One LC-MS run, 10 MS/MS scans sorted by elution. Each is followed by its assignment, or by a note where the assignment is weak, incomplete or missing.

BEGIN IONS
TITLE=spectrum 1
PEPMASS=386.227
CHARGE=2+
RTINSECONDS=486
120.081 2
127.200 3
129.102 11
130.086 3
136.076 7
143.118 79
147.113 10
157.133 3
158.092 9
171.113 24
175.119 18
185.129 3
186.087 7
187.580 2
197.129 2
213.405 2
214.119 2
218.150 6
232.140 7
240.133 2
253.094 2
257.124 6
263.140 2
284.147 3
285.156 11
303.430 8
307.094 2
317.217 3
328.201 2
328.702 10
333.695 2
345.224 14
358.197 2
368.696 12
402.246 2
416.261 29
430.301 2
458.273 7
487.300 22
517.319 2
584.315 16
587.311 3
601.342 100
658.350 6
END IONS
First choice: unknown

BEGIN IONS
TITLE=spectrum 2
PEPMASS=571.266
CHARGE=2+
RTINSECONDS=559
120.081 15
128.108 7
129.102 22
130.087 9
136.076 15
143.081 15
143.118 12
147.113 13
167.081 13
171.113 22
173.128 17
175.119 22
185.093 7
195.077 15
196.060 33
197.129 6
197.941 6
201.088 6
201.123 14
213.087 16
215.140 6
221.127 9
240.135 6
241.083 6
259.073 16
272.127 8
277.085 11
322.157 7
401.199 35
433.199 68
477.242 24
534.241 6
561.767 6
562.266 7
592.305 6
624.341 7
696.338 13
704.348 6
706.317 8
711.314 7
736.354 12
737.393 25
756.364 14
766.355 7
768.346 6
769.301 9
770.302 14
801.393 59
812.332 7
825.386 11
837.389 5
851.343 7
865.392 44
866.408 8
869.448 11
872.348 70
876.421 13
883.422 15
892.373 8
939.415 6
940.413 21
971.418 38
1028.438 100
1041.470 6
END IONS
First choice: none found

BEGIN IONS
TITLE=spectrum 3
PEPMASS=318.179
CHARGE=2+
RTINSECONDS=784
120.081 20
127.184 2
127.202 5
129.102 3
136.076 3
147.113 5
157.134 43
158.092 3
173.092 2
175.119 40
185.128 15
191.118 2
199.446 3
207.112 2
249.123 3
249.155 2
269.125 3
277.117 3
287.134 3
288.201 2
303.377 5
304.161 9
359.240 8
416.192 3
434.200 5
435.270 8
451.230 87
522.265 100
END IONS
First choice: not identified

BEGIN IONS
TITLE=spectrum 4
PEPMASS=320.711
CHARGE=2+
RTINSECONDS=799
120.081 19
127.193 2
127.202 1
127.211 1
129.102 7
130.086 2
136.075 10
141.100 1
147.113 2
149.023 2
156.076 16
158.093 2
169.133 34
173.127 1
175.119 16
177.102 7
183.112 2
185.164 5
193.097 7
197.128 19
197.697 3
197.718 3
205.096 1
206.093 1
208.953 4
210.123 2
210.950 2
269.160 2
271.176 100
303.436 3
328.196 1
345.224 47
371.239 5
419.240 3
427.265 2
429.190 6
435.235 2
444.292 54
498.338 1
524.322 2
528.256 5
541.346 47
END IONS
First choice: unidentified

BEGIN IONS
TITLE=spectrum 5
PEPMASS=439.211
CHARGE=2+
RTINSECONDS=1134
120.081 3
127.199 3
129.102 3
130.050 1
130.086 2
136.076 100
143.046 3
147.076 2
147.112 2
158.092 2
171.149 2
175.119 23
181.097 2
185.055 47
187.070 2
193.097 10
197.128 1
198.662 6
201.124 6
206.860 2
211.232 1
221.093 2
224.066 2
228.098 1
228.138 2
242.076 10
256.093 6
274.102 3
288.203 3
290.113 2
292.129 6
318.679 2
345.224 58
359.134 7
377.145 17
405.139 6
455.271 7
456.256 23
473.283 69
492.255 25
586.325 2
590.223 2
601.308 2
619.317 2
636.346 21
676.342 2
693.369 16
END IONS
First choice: EGSMGQLR
Conf.: weak, 40%
Runners-up: SADMANLR, very weak, 25%
Fragment matches under the best match: 473.283 y4 | 175.119 y1 | 456.256 y4-17 | 455.271 y4-18 | 256.093 b3-18 | 288.203 y2 | 274.102 b3 | 158.092 y1-17 | 590.223 b6 | 187.070 b2

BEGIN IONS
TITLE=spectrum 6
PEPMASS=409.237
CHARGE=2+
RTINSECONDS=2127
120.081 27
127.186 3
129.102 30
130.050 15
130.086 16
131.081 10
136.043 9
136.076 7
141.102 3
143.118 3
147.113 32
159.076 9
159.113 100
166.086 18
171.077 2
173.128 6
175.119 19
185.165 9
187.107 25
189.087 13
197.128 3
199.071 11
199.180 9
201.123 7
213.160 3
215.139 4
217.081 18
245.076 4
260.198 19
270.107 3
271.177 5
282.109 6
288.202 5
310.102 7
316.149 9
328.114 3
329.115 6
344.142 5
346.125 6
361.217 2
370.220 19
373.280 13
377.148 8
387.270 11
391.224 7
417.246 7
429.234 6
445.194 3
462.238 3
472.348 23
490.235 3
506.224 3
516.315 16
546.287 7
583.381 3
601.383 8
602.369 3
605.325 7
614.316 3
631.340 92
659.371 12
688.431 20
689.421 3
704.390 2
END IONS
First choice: ESEVLIK
Conf.: very weak, 30%
Runners-up: ESEVIIK, very weak, 30%; ESEVLLK, very weak, 30%
Fragment matches under the best match: 147.113 y1 | 129.102 y1-18 | 472.348 y4 | 688.431 y6 | 260.198 y2 | 217.081 b2 | 130.086 y1-17 | 189.087 a2 | 373.280 y3 | 199.071 b2-18 | 316.149 int SEV | 601.383 y5 | 429.234 int SEVL | 346.125 b3 | 445.194 b4 | 328.114 b3-18 | 583.381 y5-18

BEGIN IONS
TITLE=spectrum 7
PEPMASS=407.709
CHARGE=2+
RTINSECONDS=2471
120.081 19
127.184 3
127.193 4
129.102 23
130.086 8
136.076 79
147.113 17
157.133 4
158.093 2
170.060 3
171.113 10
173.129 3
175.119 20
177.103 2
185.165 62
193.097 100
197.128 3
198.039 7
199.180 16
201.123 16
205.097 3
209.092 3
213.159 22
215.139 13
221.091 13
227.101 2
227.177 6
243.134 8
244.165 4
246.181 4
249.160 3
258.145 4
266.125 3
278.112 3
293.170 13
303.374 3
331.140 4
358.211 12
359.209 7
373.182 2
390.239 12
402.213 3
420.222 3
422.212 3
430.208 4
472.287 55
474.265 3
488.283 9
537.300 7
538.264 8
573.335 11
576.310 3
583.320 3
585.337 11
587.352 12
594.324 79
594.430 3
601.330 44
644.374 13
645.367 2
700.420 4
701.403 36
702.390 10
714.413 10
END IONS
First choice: GYGFGSVK
Conf.: moderate, 65%
Fragment matches: 193.097 a2 | 136.076 Imm-Y | 594.324 y6 | 129.102 y1-18 | 120.081 Imm-F | 147.113 y1 | 221.091 b2 | 390.239 y4 | 130.086 y1-17 | 537.300 y5 | 246.181 y2 | 278.112 b3 | 576.310 y6-18

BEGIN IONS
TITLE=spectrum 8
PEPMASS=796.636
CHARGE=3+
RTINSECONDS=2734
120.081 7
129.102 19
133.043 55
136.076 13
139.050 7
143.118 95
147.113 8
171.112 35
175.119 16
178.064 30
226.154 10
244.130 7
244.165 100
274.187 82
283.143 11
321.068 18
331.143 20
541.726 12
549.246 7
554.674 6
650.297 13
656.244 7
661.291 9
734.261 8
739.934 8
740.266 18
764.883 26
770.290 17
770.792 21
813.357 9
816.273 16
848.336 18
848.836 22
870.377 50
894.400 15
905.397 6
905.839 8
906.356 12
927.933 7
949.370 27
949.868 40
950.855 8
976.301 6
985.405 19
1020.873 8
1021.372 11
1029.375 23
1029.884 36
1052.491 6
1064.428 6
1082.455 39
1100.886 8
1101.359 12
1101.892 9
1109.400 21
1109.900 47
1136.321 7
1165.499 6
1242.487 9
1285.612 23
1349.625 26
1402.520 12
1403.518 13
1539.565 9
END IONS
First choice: no peptide assigned

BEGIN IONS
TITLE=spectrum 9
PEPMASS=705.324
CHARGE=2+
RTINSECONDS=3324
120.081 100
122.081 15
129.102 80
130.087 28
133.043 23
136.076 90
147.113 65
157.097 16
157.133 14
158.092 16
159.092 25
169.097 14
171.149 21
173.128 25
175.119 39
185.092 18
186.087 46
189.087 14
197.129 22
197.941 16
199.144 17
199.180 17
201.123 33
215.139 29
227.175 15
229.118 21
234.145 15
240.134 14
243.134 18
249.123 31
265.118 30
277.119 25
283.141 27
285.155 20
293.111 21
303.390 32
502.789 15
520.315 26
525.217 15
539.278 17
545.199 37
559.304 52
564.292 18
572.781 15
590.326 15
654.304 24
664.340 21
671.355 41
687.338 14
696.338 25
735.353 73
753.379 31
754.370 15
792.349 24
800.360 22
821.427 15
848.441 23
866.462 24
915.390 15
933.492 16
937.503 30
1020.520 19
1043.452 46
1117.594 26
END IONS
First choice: QGFNDLPIC(cam)M(ox)AK
Conf.: weak, 55%
Fragment matches: 120.081 Imm-F | 129.102 y1-18 | 735.353 y6 | 147.113 y1 | 186.087 b2 | 671.355 y6-64 | 545.199 b5-17 | 201.123 y2-17 | 130.087 y1-17 | 133.043 Imm-C(cam) | 848.441 y7 | 158.092 a2 | 525.217 y4

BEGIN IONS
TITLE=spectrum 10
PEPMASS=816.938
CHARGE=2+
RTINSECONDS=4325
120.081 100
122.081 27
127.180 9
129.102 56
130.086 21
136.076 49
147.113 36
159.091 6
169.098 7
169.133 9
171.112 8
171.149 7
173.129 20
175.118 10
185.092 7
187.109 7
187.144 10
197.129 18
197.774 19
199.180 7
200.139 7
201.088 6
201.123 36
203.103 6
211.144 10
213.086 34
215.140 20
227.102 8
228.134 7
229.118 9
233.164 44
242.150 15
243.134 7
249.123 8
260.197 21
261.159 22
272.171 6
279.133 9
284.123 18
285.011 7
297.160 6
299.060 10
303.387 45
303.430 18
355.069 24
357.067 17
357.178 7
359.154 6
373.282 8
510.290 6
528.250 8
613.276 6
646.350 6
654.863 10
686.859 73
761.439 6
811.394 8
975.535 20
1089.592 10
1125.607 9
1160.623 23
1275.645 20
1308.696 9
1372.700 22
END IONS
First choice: FLPDANDVM(ox)QLLLK
Conf.: strong, 95%
Modified residues: oxidation on M9
Explained intensity: 44%
Cleavages seen: 7 of 13
Protein: Importin-5 (Ipo5, A0A2B4SX57)
Location: 572-585
Organism: Stylophora pistillata
Fragment matches: 120.081 Imm-F | 686.859 y12^2+ | 129.102 y1-18 | 233.164 a2 | 147.113 y1 | 1160.623 y10 | 261.159 b2 | 1372.700 y12 | 260.197 y2 | 130.086 y1-17 | 1275.645 y11 | 284.123 int PDA | 1089.592 y9 | 654.863 y12-64^2+ | 373.282 y3

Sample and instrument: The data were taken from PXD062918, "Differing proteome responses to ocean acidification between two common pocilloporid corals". This sample is of Stylophora pistillata origin. Tissue lysed in 5% SDS buffer with grinding and sonication, reduced (DTT), alkylated (IAA), ethanol-precipitated, digested with trypsin, C18 SPE desalted; label-free LC-MS/MS on Q Exactive HF (P. damicornis) and Orbitrap Fusion Lumos. The sample: material: whole body tissue; treatment: seawater pCO2 ~480 ppm (control); time: 62 days; medium: seawater at 28 C; method: Q Exactive HF, label-free. enzyme=trypsin. Fragment ions were generated by HCD.